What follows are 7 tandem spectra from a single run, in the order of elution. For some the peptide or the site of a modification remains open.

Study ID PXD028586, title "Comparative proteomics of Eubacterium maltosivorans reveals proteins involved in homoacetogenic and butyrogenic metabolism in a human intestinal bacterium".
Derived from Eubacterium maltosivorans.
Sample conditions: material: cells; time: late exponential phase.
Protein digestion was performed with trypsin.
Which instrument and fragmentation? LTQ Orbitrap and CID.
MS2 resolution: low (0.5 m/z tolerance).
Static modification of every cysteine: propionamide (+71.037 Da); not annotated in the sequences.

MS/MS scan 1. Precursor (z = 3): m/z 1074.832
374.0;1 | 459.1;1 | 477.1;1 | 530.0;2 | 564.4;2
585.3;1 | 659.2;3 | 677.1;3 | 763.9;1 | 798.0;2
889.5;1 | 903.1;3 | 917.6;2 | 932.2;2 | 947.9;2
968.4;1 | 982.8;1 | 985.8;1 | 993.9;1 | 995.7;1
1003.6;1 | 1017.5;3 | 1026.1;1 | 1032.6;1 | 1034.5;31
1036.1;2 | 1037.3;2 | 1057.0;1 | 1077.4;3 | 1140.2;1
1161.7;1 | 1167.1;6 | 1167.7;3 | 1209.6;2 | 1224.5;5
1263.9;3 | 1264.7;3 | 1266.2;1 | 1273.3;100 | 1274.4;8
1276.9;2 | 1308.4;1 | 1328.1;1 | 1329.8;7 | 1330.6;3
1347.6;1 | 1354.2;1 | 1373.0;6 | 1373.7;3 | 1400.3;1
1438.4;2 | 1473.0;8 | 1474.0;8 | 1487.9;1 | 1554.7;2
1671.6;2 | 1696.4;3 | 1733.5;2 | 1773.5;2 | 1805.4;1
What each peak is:
ion	m/z
y22(2+)	1273.3
y26(2+)	1473.0
y23(2+)	1329.8
y24(2+)	1373.0
y20(2+)	1167.1
y21(2+)	1224.5
y15(2+)	903.1
Potential peptides:
1. YIAESIPDSSLQIYDGETHESYVEHNPK as its M+1 isotope - fairly high

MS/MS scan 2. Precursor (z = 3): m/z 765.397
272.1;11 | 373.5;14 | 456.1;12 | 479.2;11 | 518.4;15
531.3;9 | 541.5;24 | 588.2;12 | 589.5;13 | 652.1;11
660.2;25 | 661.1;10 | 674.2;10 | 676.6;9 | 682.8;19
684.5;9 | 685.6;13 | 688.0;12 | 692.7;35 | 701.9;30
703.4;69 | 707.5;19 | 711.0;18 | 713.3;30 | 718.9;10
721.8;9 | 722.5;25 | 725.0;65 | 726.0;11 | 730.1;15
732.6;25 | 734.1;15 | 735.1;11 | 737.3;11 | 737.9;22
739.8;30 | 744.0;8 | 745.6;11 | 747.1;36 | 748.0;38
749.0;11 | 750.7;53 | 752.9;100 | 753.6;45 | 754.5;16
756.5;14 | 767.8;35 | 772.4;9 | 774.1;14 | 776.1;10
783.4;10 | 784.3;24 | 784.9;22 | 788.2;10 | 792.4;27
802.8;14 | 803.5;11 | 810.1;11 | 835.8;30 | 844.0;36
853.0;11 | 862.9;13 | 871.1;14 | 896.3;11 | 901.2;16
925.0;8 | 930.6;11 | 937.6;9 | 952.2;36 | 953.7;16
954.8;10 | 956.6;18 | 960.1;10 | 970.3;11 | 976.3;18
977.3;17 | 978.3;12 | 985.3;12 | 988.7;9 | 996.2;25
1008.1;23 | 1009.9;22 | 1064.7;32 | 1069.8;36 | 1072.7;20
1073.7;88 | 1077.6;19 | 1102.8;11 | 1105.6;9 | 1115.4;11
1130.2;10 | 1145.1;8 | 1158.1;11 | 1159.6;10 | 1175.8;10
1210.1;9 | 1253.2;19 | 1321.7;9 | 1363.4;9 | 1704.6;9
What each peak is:
ion	m/z
b17-H2O(2+)	844.0
y14(2+)	747.1
y19-H2O(2+)	952.2
b21(3+)	692.7
y7	660.2
b9-NH3	784.3
b20(2+)	1009.9
b3	272.1
b10	930.6
b17(2+)	853.0
b9-H2O	783.4
Potential peptides:
1. AVTTGVNASEKVYEALAKEGGAQ as its M+1 isotope - very low

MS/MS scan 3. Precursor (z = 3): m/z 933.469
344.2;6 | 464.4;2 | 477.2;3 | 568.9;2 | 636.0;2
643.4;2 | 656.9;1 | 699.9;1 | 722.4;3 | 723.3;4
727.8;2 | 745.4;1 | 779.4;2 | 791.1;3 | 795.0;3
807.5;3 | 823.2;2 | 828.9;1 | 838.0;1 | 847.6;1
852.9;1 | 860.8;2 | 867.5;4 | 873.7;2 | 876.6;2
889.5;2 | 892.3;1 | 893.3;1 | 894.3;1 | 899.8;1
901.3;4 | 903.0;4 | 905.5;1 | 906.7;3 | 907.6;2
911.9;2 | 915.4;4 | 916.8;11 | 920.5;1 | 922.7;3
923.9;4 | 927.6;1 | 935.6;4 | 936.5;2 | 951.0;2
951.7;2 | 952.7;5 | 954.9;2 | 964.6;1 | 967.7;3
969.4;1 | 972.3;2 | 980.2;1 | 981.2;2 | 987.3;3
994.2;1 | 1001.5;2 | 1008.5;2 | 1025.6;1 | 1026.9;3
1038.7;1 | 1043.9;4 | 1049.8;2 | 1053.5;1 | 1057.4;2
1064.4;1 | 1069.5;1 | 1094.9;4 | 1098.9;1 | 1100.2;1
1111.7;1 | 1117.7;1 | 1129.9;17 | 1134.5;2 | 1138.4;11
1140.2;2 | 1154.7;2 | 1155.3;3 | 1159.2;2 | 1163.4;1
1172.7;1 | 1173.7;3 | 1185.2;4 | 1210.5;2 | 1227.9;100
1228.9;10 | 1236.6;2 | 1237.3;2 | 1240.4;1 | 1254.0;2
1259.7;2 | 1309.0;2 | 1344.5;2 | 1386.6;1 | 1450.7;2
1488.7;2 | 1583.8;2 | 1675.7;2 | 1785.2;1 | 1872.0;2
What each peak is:
ion	m/z
b23(2+)	1227.9
b21(2+)	1129.9
y3	344.2
b8-NH3	915.4
y21(2+)	1094.9
b18(2+)	987.3
y8-H2O	807.5
b6	722.4
y19-H2O(2+)	981.2
a10	1134.5
Potential peptides:
1. AMYSRLPLDDGKPLDEGNIGDPVPEV as its M+1 isotope - medium
2. AMYSRLPLDDGKPLDEGN[+0.9840]IGDPVPEV - very low
The 1 Da shift has two readings: isotope or deamidation.

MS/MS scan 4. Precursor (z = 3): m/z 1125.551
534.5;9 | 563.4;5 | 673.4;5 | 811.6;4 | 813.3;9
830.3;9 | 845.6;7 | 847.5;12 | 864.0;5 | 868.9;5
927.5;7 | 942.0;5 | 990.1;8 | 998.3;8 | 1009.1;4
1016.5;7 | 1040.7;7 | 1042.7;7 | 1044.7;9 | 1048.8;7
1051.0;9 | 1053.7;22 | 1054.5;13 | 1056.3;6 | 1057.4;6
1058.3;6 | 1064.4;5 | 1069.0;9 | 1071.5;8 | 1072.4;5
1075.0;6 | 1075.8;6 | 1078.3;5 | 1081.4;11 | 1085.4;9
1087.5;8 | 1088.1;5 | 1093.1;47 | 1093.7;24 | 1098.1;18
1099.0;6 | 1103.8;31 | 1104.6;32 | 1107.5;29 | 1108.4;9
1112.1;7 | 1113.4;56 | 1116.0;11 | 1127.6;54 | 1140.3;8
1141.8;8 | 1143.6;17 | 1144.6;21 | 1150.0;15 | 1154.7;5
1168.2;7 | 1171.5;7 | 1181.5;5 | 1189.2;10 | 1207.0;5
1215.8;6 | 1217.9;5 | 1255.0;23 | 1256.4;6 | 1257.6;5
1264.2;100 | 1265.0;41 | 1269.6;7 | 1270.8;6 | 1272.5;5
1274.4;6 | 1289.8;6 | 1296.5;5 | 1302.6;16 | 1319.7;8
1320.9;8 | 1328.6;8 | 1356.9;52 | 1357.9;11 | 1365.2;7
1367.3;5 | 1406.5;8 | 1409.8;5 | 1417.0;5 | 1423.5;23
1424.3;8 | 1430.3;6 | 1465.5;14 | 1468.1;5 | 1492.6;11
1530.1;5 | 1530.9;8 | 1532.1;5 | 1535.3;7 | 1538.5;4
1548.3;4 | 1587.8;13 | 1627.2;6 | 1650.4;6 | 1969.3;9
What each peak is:
ion	m/z
y24(2+)	1264.2
y10	1113.4
y26(2+)	1356.9
y21(2+)	1093.1
y24-H2O(2+)	1255.0
b27(2+) or b14-NH3	1423.5
b25(2+)	1302.6
y22(2+)	1150.0
b8	847.5
b8-NH3	830.3
y20(2+)	1044.7
y27(2+)	1406.5
y25(2+)	1328.6
b12-NH3	1269.6
b9-NH3	927.5
b11-H2O	1171.5
y23(2+)	1215.8
b5	563.4
b26(2+)	1367.3
Potential peptides:
1. NLSTM[+15.9949]VGQPMNPGPADVLLHDGDEVEIGPNIK as its M+1 isotope - high

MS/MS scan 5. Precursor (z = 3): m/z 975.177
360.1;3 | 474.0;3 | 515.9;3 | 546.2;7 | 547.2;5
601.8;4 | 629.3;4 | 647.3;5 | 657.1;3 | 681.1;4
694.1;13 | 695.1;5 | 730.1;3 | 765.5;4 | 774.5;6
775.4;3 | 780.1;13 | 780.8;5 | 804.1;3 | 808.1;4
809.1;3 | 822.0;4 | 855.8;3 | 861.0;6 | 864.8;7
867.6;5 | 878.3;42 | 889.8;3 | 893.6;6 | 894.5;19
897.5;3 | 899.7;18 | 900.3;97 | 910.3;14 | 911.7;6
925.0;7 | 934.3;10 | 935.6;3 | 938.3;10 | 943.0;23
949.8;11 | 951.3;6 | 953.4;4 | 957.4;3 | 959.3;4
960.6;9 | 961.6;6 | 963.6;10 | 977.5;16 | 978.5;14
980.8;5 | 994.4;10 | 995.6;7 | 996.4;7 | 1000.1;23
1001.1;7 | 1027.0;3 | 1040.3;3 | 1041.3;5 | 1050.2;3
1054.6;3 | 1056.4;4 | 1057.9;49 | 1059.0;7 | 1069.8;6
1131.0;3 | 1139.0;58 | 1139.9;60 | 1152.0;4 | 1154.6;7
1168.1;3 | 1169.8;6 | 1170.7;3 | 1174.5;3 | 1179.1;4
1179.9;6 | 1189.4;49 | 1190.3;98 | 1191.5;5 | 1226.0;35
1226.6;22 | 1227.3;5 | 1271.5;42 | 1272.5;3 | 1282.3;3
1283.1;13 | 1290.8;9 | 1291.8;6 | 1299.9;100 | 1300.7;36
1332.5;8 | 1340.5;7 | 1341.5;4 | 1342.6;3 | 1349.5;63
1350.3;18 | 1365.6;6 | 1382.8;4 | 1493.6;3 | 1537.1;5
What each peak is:
ion	m/z
y25(2+)	1299.9
y26(2+)	1349.5
b22(2+)	1139.9
y22(2+)	1139.0
y21(2+)	1057.9
y23(2+)	1189.4
y24(2+)	1271.5
y18(2+)	878.3
y20(2+)	1000.1
y19(2+)	943.0
y16(2+)	780.1
y14(2+)	694.1
y10	960.6
y25-H2O(2+)	1290.8
b26(2+)	1332.5
b5	546.2
b12	1365.6
y8	774.5
y10+i	961.6
b6	647.3
y8+i	775.4
Potential peptides:
1. IIVGYTYDDEPVTAGQLKAN[+0.9840]GAMAALLK - fairly high

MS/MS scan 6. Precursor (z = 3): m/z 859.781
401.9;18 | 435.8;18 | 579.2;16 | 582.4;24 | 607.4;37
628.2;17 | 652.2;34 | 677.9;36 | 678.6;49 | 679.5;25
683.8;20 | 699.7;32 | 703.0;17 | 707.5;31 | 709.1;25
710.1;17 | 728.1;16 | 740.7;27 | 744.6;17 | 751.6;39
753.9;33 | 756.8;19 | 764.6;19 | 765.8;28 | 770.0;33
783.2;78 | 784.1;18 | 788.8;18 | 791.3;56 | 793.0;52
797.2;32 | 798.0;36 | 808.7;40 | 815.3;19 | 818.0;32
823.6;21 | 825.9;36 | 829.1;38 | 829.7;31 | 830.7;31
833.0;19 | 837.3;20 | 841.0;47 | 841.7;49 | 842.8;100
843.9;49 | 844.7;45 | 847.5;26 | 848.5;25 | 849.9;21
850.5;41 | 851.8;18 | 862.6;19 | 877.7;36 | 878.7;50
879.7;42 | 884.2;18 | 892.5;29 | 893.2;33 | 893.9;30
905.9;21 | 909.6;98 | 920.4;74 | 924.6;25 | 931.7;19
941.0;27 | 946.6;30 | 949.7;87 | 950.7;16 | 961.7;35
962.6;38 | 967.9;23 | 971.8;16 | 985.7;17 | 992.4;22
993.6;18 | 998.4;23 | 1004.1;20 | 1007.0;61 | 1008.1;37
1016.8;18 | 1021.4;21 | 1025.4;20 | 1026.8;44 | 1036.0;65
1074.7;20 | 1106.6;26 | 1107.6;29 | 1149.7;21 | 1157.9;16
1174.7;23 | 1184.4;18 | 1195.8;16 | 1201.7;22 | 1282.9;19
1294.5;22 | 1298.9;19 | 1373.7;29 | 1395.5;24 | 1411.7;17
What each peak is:
ion	m/z
y17(2+)	949.7
b8	920.4
b19(2+)	1036.0
y18(2+)	1007.0
y7	791.3
b14(2+)	808.7
b13(2+)	751.6
y15(2+)	829.1
y5	607.4
y22(3+)	825.9
y9	961.7
b12	1373.7
y20(2+)	1107.6
b22(2+)	1201.7
b15(2+)	837.3
b18(2+)	985.7
Potential peptides:
1. TYVSLDQIPKDLQNGLIATEDSR as its M+1 isotope - fairly high

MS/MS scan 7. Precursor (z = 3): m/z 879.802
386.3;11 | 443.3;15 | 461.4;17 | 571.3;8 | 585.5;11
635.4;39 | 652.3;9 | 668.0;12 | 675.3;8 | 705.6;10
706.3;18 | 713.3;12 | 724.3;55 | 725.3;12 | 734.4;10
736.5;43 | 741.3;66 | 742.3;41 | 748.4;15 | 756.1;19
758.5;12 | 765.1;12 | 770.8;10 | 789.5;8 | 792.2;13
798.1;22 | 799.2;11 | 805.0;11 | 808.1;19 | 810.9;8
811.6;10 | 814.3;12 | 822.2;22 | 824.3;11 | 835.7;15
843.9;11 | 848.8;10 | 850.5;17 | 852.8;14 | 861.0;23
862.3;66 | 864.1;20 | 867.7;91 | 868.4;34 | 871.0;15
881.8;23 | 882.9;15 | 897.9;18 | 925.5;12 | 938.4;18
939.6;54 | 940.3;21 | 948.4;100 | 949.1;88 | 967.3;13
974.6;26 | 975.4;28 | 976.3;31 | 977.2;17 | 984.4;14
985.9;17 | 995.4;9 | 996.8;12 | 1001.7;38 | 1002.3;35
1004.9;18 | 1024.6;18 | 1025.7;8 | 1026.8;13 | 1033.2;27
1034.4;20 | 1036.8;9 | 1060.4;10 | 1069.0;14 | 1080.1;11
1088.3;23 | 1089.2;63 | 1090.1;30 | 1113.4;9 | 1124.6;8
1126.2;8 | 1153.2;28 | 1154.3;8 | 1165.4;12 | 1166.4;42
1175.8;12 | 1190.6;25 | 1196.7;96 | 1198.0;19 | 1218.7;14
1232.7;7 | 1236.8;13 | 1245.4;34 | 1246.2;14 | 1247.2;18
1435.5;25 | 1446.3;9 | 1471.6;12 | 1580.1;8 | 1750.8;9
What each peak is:
ion	m/z
y18(2+)	948.4
y8	862.3
b21(2+) or y10	1089.2
b15(2+)	724.3
y14(2+)	736.5
b12	1166.4
y6	635.4
b20(2+)	1001.7
y9	976.3
y11	1190.6
b9-NH3 or b17-H2O(2+)	822.2
y19(2+)	1004.9
b10	938.4
y16(2+)	850.5
y9+i	977.2
y7	748.4
y21(2+)	1069.0
y23(2+)	1175.8
y14	1471.6
b14(2+)	668.0
b21-H2O(2+)	1080.1
y12(2+)	652.3
y22(2+)	1126.2
Potential peptides:
1. Q[+0.9840]SAVNAGIPVEVPALTLNNLCGSGLK - medium
2. QSAVN[+0.9840]AGIPVEVPALTLNNLCGSGLK - very low
The fragments leave the site open.